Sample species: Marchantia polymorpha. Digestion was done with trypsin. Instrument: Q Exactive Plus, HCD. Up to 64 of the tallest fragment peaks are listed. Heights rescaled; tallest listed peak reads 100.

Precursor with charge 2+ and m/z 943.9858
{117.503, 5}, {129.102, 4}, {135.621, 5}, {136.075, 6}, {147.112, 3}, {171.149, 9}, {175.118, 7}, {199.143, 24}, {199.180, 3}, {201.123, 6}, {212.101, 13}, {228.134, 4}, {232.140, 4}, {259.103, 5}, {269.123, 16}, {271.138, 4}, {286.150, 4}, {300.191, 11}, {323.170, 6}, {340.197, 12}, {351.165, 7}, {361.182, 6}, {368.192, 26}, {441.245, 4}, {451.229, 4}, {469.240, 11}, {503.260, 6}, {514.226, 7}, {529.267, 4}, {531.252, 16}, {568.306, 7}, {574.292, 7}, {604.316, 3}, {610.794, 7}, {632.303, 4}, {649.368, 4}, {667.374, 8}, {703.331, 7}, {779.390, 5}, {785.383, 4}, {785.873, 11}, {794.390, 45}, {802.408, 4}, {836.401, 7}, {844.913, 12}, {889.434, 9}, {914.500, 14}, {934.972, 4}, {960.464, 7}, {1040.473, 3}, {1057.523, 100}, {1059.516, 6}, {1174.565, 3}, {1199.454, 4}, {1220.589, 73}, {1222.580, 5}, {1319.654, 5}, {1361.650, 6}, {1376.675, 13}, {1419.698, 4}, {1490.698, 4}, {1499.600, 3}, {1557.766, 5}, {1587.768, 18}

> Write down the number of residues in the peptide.
The peptide has 18 residues.

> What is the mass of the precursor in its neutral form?
It is 1885.957 Da, since (m/z − 1.00728) × 2 gives that value.

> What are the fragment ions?
- y(10), 1057.523
- y(11), 1220.589
- y(15)²⁺, 794.390
- PNGV internal, 368.192
- b(2), 199.143
- y(15), 1587.768
- PNGVY internal, 531.252
- PNG internal, 269.123
- y(13), 1376.675
- PN internal, 212.101
- y(16)²⁺, 844.913
- y(15)-NH3²⁺, 785.873
- b(3), 300.191
- a(2), 171.149
- y(8), 889.434
- b(7), 667.374
- y(9), 960.464
- y(5), 574.292
- y(6), 703.331
- b(6), 568.306
- y(11)²⁺, 610.794
- y(1), 175.118
- y(16)-NH3²⁺, 836.401
- imm Y, 136.075
- VT internal, 201.123
- y(3), 361.182
- y(12), 1319.654
- y(10)²⁺, 529.267
- NGV internal, 271.138
- b(7)-H2O, 649.368
- y(7)-NH3, 785.383
- y(2), 232.140
- parent-H2O²⁺, 934.972
- y(7), 802.408

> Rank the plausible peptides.
VVTPNGVYPASVEVNEGR, 99%